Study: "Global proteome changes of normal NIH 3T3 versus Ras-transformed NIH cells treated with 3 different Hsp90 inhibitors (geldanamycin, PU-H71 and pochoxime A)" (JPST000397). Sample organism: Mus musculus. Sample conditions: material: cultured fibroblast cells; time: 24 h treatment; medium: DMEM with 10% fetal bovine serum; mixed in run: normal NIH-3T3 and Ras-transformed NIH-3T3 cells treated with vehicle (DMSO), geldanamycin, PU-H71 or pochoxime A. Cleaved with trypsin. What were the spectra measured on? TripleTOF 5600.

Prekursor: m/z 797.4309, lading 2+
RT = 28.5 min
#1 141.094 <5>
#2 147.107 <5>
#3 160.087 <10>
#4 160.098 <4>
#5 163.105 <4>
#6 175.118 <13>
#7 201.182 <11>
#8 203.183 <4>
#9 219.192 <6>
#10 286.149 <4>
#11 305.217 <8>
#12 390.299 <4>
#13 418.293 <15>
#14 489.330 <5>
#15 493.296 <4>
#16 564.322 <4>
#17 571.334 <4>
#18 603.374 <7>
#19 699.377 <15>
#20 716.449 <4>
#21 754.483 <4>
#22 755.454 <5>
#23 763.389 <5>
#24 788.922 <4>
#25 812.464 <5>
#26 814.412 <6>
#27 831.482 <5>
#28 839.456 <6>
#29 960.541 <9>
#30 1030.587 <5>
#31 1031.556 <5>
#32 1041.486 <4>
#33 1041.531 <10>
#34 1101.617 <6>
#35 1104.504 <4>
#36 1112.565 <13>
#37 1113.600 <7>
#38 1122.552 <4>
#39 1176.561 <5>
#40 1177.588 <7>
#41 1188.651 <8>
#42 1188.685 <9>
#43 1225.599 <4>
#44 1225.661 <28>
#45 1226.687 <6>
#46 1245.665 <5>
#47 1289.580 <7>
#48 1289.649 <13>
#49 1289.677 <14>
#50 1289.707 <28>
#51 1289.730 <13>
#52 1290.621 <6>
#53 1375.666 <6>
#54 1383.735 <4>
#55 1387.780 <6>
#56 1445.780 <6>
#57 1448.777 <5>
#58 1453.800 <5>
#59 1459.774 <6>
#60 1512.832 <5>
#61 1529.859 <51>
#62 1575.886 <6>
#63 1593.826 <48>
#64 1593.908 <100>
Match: [iTRAQ8plex]-LANIDEAM[Oxidation]LQR (good, 90%)
Mods: an iTRAQ 8-plex tag on the N-terminus and oxidation on M8
Molecular formula: C60[13C]7H116N19[15N]O22S
Explained intensity: 18%
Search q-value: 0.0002
Protein: Arginine--tRNA ligase, cytoplasmic (Rars1, Q9D0I9)
Protein's organism: Mus musculus
Residues whose order the peaks leave open: M8-Q10
Peak identities:
#1 141.094 <5> unknown
#2 147.107 <5> unknown
#3 160.087 <10> unknown
#4 160.098 <4> unknown
#5 163.105 <4> unknown
#6 175.118 <13> y1
#7 201.182 <11> unknown
#8 203.183 <4> unknown
#9 219.192 <6> unknown
#10 286.149 <4> y2-NH3
#11 305.217 <8> unknown
#12 390.299 <4> a1
#13 418.293 <15> b1
#14 489.330 <5> b2
#15 493.296 <4> unknown
#16 564.322 <4> unknown
#17 571.334 <4> unknown
#18 603.374 <7> b3
#19 699.377 <15> y6-CH4SO
#20 716.449 <4> b4
#21 754.483 <4> unknown
#22 755.454 <5> unknown
#23 763.389 <5> unknown
#24 788.922 <4> p-NH3++
#25 812.464 <5> unknown
#26 814.412 <6> unknown
#27 831.482 <5> b5
#28 839.456 <6> unknown
#29 960.541 <9> b6
#30 1030.587 <5> unknown
#31 1031.556 <5> b7
#32 1041.486 <4> unknown
#33 1041.531 <10> y9-CH4SO
#34 1101.617 <6> unknown
#35 1104.504 <4> unknown
#36 1112.565 <13> y10-CH4SO
#37 1113.600 <7> unknown
#38 1122.552 <4> unknown
#39 1176.561 <5> y10
#40 1177.588 <7> unknown
#41 1188.651 <8> unknown
#42 1188.685 <9> unknown
#43 1225.599 <4> unknown
#44 1225.661 <28> unknown
#45 1226.687 <6> unknown
#46 1245.665 <5> unknown
#47 1289.580 <7> unknown
#48 1289.649 <13> unknown
#49 1289.677 <14> unknown
#50 1289.707 <28> unknown
#51 1289.730 <13> unknown
#52 1290.621 <6> unknown
#53 1375.666 <6> unknown
#54 1383.735 <4> unknown
#55 1387.780 <6> unknown
#56 1445.780 <6> unknown
#57 1448.777 <5> unknown
#58 1453.800 <5> unknown
#59 1459.774 <6> unknown
#60 1512.832 <5> unknown
#61 1529.859 <51> unknown
#62 1575.886 <6> unknown
#63 1593.826 <48> unknown
#64 1593.908 <100> unknown